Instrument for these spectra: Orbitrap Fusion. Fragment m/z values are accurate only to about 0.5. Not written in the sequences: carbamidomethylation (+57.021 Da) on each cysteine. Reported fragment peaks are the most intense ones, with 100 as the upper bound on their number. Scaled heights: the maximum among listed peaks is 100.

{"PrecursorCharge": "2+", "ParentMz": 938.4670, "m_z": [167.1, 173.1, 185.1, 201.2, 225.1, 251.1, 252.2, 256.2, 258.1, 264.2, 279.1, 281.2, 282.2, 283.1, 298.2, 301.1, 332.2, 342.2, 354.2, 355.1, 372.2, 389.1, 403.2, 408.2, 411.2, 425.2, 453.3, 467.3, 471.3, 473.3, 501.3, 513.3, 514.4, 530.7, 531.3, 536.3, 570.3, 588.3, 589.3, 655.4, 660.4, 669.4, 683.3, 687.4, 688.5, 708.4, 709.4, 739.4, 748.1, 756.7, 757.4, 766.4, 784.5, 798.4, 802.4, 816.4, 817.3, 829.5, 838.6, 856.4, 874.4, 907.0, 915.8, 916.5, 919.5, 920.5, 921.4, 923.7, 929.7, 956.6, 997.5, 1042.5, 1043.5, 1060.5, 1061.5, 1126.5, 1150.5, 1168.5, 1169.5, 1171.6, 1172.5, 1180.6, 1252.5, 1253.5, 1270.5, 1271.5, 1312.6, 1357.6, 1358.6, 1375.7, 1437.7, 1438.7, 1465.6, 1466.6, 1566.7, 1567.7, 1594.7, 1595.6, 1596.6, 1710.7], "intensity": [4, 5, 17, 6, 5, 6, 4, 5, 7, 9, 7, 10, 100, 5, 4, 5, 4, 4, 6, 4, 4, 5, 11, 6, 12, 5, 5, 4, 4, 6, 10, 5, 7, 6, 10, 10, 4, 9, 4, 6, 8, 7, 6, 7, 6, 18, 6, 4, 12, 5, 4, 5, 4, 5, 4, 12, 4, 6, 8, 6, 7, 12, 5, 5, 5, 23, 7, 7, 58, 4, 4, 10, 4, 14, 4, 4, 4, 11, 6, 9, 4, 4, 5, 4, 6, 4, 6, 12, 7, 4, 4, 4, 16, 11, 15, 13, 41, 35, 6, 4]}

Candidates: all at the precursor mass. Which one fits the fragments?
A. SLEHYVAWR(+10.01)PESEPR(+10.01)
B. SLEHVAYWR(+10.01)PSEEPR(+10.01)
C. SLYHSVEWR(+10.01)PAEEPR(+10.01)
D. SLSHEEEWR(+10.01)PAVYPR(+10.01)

(C)

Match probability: 0.99
Peak assignments: y1+ = 185.1; y2+ = 282.2; y3+ = 411.2; y6+ = 708.4; y7+ = 874.4; y8+ = 1060.5; y11+ = 1375.7; y13++ = 838.6; b2+ = 201.2; b4+ = 501.3; b5+ = 588.3; b6+ = 687.4; b7+ = 816.4; b9+ = 1168.5; b12+ = 1465.6; b13+ = 1594.7; y1-H2O+ = 167.1; y2-H2O+ = 264.2; y7-H2O+ = 856.4; y8-H2O+ = 1042.5; y9-H2O+ = 1171.6; y10-H2O+ = 1270.5; y11-H2O+ = 1357.6; y12-H2O++ = 748.1; b5-H2O+ = 570.3; b6-H2O+ = 669.4; b7-H2O+ = 798.4; b9-H2O+ = 1150.5; a2+ = 173.1; a4+ = 473.3; a12+ = 1437.7; a13+ = 1566.7; p-H2O++ = 929.7; b5+ iso1 = 589.3; y6+ iso1 = 709.4; b7+ iso1 = 817.3; y8+ iso1 = 1061.5; b9+ iso1 = 1169.5; b12+ iso1 = 1466.6; b13+ iso1 = 1595.6